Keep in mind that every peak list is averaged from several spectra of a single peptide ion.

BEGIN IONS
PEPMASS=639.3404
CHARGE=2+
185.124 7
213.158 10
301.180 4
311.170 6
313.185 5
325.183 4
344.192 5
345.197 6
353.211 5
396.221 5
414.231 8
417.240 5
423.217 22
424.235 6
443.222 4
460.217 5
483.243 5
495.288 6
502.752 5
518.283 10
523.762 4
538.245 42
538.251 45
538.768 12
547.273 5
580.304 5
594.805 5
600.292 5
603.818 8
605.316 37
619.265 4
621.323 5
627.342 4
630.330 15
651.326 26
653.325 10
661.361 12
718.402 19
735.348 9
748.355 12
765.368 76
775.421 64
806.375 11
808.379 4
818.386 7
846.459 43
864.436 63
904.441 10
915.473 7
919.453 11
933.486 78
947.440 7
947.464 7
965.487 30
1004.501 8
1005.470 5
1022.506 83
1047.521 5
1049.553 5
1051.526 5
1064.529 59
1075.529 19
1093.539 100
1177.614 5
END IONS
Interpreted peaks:
423.217,y3 +FEK
538.251,y4 +D
651.326,y5 +I
765.368,y6 +N
864.436,y7 +V
965.487,y8 +T
483.243,y8 2+
1022.506,y9 +G
1093.539,y10 +A
547.273,y10 2+
603.818,y11 2+ +L
185.124,b2 +AL
313.185,b4 +AG
414.231,b5 +T
627.342,b7 +VN
748.355,y6-NH3
947.464,y8-H2O
1004.501,y9-H2O
1005.470,y9-NH3
502.752,y9-H2O 2+
1075.529,y10-H2O
538.768,y10-NH3 2+
594.805,y11-H2O 2+
396.221,b5-H2O
495.288,b6-H2O
630.330,precursor-H2O 2+
Interpretation: ALAGTVNIDFEK (0.99)
PTMs: none
Theoretical neutral mass: 1276.6663 Da
Share of listed intensity explained: 52%
Backbone bonds with an ion: 9 of 11
Stretches of unproven order: F10-K12

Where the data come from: Source organism: Zea mays. Method used for fragmentation: CID.